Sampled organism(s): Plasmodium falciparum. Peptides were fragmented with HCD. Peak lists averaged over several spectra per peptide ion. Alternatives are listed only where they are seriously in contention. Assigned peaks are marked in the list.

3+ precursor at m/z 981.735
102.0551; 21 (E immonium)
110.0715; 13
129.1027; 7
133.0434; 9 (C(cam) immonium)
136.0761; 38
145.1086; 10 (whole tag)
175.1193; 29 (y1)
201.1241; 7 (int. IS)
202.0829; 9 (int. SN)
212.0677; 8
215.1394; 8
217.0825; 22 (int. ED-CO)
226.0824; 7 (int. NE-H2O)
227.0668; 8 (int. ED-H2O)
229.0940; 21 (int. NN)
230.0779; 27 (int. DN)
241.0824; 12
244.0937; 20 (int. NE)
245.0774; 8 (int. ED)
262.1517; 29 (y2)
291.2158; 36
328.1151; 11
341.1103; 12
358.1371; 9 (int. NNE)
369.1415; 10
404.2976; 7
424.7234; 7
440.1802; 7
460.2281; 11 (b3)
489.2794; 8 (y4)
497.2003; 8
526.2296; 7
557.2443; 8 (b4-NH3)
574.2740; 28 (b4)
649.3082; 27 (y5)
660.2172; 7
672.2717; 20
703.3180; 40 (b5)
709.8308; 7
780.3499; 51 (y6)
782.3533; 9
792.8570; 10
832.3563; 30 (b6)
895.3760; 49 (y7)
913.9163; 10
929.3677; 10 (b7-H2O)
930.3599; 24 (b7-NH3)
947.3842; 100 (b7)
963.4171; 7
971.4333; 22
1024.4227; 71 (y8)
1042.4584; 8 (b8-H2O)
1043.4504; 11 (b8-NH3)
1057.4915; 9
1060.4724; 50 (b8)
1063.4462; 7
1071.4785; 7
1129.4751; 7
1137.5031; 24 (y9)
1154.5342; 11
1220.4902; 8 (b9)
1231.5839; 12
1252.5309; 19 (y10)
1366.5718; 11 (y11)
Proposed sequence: (+144.10)-NSNNEEDIC(+57.02)DNQNDIEDMC(+57.02)NISR [almost certain, 99%]
Formula: C109[13C]3H179N36[15N]O50S3; Theoretical neutral mass: 2942.1835 Da; Matched intensity: 71%; Order taken from the database: N1-N3, D10-Q12, N20-I21